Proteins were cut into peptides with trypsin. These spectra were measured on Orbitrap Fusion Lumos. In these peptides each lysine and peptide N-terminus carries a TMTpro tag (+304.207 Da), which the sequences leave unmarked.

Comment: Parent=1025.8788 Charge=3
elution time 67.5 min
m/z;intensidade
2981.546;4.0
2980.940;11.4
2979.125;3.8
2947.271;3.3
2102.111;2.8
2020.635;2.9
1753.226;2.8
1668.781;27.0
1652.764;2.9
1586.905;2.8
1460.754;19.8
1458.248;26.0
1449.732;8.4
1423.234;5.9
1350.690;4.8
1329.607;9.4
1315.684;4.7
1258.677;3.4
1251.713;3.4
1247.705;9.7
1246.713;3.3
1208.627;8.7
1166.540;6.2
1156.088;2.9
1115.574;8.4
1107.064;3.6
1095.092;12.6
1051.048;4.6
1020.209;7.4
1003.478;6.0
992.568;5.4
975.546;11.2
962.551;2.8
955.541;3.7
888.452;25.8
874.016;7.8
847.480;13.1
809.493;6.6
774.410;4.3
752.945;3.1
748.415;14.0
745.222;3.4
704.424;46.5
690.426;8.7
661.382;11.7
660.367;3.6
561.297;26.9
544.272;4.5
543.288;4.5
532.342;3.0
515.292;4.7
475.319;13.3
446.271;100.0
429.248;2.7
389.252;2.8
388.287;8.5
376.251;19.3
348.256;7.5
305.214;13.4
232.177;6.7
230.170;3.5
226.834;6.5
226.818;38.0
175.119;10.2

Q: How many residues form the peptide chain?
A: The peptide has 22 residues.

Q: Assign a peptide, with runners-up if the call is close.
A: AVGESVQKPLEYYDNNVN[Deamidated]GTLR
Conf.: firm

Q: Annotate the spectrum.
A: 175.12 y1, 305.21 whole tag, 348.26 a1, 376.25 b1, 389.25 y3, 429.25 y4-NH3, 446.27 y4, 475.32 b2, 532.34 b3, 543.29 y5-H2O, 544.27 y5-NH3, 561.30 y5, 660.37 y6, 661.38 b4, 704.42 b8++, 748.42 b5, 752.95 b9++, 774.41 y7, 809.49 b10++, 847.48 b6, 874.02 b11++, 888.45 y8, 955.54 b12++, 975.55 b7, 1003.48 y9, 1020.21 parent-NH3+++, 1051.05 y15++, 1156.09 y17-NH3++, 1166.54 y10, 1208.63 b16++, 1315.68 b18++, 1329.61 y11, 1350.69 y21++, 1668.78 y14